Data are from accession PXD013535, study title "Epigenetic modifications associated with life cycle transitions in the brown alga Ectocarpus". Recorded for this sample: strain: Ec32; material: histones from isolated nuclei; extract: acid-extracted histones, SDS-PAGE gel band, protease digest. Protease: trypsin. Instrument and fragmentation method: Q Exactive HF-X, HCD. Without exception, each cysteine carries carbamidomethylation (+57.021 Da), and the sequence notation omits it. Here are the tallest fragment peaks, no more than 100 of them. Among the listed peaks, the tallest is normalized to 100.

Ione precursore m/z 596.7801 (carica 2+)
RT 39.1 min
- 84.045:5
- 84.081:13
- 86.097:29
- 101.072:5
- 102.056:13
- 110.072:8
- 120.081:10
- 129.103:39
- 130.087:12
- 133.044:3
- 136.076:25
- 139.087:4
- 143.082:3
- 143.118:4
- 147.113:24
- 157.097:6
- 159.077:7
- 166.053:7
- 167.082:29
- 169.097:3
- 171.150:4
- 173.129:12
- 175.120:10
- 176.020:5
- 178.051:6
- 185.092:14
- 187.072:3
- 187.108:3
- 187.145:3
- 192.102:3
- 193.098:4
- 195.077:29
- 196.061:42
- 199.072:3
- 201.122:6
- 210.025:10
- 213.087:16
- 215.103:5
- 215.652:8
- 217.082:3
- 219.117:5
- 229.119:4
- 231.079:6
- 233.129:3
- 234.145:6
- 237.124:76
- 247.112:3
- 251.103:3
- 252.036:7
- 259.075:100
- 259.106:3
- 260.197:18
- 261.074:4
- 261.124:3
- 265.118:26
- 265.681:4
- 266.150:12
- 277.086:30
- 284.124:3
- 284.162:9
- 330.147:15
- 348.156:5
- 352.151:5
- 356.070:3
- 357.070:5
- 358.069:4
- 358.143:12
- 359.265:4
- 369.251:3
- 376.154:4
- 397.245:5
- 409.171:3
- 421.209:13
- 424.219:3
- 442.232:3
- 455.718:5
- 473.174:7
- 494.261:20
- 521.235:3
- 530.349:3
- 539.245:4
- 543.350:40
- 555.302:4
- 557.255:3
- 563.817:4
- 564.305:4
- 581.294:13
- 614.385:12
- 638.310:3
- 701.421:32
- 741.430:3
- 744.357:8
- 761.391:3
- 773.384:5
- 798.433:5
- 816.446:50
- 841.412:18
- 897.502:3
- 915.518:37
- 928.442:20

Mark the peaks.
y1 = 147.113, y2 = 234.145, y4 = 494.261, y5 = 581.294, y6 = 744.357, y7 = 841.412, y7^2 = 421.209, y8 = 928.442, b2 = 265.118, b3 = 352.151, y1-H2O = 129.103, y1-NH3 = 130.087, y8-H2O^2 = 455.718, a2 = 237.124, int(YSP-H2O) = 330.147, int(YSP) = 348.156, imm(K-NH3) = 84.081, imm(Y) = 136.076

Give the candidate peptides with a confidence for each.
TYSPYSPYSK
Confidence: high, 99%

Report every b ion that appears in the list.
b2 and b3.

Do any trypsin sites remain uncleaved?
The peptide contains none.

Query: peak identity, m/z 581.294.
It is y5 at m/z 581.294: the last 5 residues (SPYSK), charge 1+.

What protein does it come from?
Extrinsic protein in photosystem II (Esi_0099_0089, D8LUC2), residues 91 to 100.